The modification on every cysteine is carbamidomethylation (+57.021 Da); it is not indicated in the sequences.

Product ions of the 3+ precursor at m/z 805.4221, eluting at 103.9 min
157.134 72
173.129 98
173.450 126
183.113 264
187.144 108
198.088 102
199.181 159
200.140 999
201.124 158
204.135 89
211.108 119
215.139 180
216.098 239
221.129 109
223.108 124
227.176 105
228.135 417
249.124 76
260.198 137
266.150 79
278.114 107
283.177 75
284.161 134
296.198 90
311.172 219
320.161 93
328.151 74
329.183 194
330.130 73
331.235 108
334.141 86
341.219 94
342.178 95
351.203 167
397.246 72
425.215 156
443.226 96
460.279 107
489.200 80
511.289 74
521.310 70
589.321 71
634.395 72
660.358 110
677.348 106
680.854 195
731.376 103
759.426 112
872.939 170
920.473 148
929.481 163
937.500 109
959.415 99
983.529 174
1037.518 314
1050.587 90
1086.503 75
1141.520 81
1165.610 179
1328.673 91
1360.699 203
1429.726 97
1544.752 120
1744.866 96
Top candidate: NLNTIISIDTYKYDVAEEAIK as its M+1 isotope [90%]
PTMs: none
Calculated monoisotopic mass: 2412.2424 Da
Cleavages seen: 16 of 20
Precursor neutral mass: 2413.244 Da (M+1 peak)
What each peak is: 260.198 = y2, 331.235 = y3, 460.279 = y4, 589.321 = y5, 660.358 = y6, 759.426 = y7, 1037.518 = y9, 1165.610 = y10, 1328.673 = y11, 1429.726 = y12, 1544.752 = y13, 1744.866 = y15, 872.939 = y15²⁺, 929.481 = y16²⁺, 228.135 = b2, 342.178 = b3, 443.226 = b4, 920.473 = y16-H2O²⁺, 211.108 = b2-NH3, 425.215 = b4-H2O, 200.140 = a2, 173.129 = int(IS-CO), 183.113 = int(IS-H2O), 187.144 = int(TI-CO), 198.088 = int(NT-H2O), 199.181 = int(II-CO), 201.124 = int(IS), 215.139 = int(TI), 216.098 = int(NT), 227.176 = int(II), 311.172 = int(LNT-H2O), 329.183 = int(LNT), 330.130 = int(AEE)

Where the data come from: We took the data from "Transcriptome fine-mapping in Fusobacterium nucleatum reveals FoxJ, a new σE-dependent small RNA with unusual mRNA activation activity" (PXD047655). Sampled organism(s): Fusobacterium nucleatum subsp. nucleatum ATCC 23726. The enzyme used for digestion was trypsin. Fragmentation by HCD; spectra measured on Orbitrap Fusion.